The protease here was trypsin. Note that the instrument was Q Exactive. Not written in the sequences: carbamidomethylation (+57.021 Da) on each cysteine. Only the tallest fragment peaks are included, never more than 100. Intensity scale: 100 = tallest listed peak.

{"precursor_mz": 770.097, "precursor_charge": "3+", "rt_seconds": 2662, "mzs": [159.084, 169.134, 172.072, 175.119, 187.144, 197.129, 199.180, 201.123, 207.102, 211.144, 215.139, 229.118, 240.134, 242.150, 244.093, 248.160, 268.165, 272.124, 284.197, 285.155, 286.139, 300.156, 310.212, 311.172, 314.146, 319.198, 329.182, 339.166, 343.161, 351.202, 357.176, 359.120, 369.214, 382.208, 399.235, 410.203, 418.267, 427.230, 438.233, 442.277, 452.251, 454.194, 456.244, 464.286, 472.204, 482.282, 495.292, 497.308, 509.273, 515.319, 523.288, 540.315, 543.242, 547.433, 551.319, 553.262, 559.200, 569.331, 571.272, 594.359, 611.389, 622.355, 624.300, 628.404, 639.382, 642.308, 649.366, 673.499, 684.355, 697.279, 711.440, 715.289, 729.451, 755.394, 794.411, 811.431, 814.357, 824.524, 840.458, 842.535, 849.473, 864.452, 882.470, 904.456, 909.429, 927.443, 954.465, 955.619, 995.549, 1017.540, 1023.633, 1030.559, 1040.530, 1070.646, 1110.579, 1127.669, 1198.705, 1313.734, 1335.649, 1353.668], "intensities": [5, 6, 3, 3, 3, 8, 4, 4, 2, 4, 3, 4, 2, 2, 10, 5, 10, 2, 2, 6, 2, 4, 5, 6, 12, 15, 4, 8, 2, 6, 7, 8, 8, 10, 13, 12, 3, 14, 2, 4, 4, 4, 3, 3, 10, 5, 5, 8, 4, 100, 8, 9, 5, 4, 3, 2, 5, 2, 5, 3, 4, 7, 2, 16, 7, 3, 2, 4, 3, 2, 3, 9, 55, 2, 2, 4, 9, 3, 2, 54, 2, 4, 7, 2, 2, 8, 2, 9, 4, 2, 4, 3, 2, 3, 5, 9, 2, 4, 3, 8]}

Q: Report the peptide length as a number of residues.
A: Length: 24 residues.

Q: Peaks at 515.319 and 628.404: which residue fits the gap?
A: That is a gap of 113.085, so it matches leucine or isoleucine (L/I) (residue mass 113.084).

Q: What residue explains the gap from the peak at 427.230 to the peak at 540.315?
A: Peak-to-peak difference 113.085; matches leucine or isoleucine (L/I), residue mass 113.084.

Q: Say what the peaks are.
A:
* 248.160 = y2 +TK
* 319.198 = y3 +A
* 418.267 = y4 +V
* 515.319 = y5 +P
* 628.404 = y6 +I
* 729.451 = y7 +T
* 842.535 = y8 +I
* 955.619 = y9 +I
* 1070.646 = y10 +D
* 1127.669 = y11 +G
* 1198.705 = y12 +A
* 1313.734 = y13 +D
* 314.146 = b4
* 427.230 = b5 +I
* 540.315 = b6 +I
* 639.382 = b7 +V
* 811.431 = b9 +GD
* 882.470 = b10 +A
* 995.549 = b11 +L
* 1110.579 = b12 +D
* 1353.668 = b15 +AGD
* 201.123 = y4-17(2+)
* 497.308 = y5-18
* 711.440 = y7-18
* 824.524 = y8-18
* 410.203 = b5-17
* 523.288 = b6-17
* 622.355 = b7-17
* 794.411 = b9-17
* 864.452 = b10-18
* 1335.649 = b15-18
* 399.235 = a5
* 611.389 = a7
* 169.134 = PV-28 internal
* 172.072 = NG internal
* 187.144 = IT-28 internal
* 197.129 = PV internal
* 211.144 = IP internal
* 215.139 = IT internal
* 229.118 = LD internal
* 244.093 = GDA internal
* 268.165 = PVA internal
* 272.124 = VGD internal
* 284.197 = GII internal
* 285.155 = NGI internal
* 286.139 = GDI internal
* 300.156 = DAL internal
* 310.212 = IPV internal
* 343.161 = VGDA internal
* 357.176 = GDAL internal
* 359.120 = DAGD internal
* 369.214 = PVAT internal

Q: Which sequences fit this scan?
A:
  AANGIIVGDALDAGDIITIPVATK: very strong

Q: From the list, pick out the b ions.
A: b4, b5, b6, b7, b9, b10, b11, b12 and b15.

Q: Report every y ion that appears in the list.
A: y2, y3, y4, y5, y6, y7, y8, y9, y10, y11, y12 and y13.

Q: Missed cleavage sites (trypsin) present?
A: No missed cleavages.